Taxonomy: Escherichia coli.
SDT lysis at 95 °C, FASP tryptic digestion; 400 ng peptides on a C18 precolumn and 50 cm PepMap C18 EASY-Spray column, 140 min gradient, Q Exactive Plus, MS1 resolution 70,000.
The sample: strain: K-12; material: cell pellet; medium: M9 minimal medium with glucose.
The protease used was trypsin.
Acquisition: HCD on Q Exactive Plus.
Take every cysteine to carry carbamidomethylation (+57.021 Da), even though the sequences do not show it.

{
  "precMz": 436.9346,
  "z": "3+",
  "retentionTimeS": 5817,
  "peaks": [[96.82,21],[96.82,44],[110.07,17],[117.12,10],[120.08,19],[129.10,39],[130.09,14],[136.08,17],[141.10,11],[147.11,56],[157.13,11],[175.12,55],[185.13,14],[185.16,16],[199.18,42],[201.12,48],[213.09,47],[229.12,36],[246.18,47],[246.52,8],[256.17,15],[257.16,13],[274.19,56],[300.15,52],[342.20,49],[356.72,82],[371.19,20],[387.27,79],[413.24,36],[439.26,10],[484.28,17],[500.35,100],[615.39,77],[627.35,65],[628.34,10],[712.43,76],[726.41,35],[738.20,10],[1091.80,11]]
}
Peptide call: LLDLAAPDIIVR (prob. 0.98)
Elemental formula: C60H105N15O17 | Monoisotopic mass: 1307.7813 Da | Precursor mass error: +0.5 ppm | Bond coverage: 7 of 11 | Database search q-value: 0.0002 | Protein match: DNA-directed RNA polymerase subunit beta' (rpoC, P0A8T8) | Protein positions: 282-293 | Organism: Escherichia coli | Neutral mass: 1307.782 Da | Order not shown by the fragments: L1-D3, L4-A6
Ion assignments:
y1	175.12
y2	274.19
y3	387.27
y4	500.35
y5	615.39
y6	712.43
y6^2	356.72
b3	342.20
y2-NH3	257.16
a2	199.18
int(LA-CO)	157.13
int(LA)	185.13
int(LD-CO)	201.12
int(PD)	213.09
int(LD)	229.12
int(LAA)	256.17
int(DLA)	300.15
int(DLAA)	371.19
int(LDLA)	413.24